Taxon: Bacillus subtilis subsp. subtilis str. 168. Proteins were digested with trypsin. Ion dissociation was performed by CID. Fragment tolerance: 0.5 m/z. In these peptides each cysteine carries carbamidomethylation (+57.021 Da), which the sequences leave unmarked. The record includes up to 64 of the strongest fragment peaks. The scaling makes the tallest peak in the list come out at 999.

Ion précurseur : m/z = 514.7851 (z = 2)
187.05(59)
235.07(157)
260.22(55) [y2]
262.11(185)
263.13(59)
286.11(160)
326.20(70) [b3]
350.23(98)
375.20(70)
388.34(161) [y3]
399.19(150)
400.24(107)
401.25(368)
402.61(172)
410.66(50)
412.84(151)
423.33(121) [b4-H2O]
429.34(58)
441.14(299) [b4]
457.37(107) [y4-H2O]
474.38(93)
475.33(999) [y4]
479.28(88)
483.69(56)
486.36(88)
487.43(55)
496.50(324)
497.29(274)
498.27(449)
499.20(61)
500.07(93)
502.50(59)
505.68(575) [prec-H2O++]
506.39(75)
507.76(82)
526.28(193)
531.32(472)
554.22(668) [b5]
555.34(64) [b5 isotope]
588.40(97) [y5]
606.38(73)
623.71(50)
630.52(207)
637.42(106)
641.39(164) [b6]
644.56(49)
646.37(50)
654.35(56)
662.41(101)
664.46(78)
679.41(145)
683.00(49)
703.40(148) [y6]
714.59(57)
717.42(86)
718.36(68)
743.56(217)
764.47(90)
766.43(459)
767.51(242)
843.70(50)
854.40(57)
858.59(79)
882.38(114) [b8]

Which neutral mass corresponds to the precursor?
1027.556 Da, obtained as 2 × (m/z − 1.00728).

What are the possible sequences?
(-17.03)-QITDISQLK [99%]

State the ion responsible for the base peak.
m/z 475.33 is y4: the last 4 residues (SQLK), charge 1+.